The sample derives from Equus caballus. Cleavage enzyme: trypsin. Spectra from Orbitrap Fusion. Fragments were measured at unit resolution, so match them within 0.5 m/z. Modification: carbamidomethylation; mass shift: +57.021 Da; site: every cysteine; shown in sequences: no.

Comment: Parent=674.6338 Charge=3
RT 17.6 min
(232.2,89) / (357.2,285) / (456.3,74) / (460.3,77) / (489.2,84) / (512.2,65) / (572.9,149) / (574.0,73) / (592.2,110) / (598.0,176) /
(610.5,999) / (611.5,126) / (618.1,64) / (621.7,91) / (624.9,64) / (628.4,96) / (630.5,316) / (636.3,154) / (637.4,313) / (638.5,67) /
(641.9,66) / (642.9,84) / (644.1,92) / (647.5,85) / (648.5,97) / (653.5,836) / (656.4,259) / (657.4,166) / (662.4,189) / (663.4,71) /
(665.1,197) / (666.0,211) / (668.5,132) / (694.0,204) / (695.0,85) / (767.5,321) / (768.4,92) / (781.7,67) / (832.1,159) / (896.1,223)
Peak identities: 767.5 = y13^2 | 637.4 = y11^2 | 896.1 = b15^2 | 694.0 = y12^2 | 598.0 = y15^3 or b15^3 | 832.1 = y14^2 | 636.3 = b5 or y16^3 | 572.9 = y10^2 | 628.4 = y11-H2O^2 | 232.2 = y2 | 489.2 = b4 | 460.3 = y4 | 781.7 = b13^2 | 512.2 = y13^3 | 618.1 = b5-H2O
Sequences that fit:
1. DDEEFIESNKM[Oxidation]HAIN[Deamidated]GR, probability 0.95
Molecular formula: C83H128N24O33S
Mass error: -0.0 ppm
Intensity explained: 32%
Protein: Ceruloplasmin (CP, F6PQ46)
Organism: Equus caballus
Measured neutral mass: 2020.880 Da
Order not shown by the fragments: D1-E3, S8-A13, I14-N15, G16-R17